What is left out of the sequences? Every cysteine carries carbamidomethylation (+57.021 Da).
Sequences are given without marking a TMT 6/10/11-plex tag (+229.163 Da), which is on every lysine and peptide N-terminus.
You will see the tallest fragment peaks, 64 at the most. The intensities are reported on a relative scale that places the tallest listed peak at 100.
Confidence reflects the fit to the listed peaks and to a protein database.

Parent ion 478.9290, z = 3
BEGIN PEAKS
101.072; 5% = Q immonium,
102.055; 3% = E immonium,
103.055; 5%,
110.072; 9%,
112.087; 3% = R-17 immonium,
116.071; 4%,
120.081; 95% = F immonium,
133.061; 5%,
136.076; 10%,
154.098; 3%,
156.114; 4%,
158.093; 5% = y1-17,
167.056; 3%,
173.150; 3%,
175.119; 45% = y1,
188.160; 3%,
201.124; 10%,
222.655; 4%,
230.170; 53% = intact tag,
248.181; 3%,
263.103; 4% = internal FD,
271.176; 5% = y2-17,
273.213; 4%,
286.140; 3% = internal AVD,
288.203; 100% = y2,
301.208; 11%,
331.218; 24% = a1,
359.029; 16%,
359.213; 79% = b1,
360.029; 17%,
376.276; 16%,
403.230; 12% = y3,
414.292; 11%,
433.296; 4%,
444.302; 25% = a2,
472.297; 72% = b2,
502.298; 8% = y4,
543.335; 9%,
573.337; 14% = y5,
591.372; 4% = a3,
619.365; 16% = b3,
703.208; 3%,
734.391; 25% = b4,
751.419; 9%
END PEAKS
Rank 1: EIFDQAVDIR (prob. 99%)
Mods: only the fixed ones; Elemental formula: C61[13C]4H104N15[15N]O20; Calculated monoisotopic mass: 1433.7717 Da; Precursor mass error: -4.6 ppm; Bonds covered: 9 of 9; Measured neutral mass: 1433.765 Da

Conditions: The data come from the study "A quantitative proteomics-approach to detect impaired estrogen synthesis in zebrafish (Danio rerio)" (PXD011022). The sample originates from Danio rerio. Sample conditions: material: testis; time: 21 days exposure. Protease for the digest: trypsin. Data were collected on Q Exactive.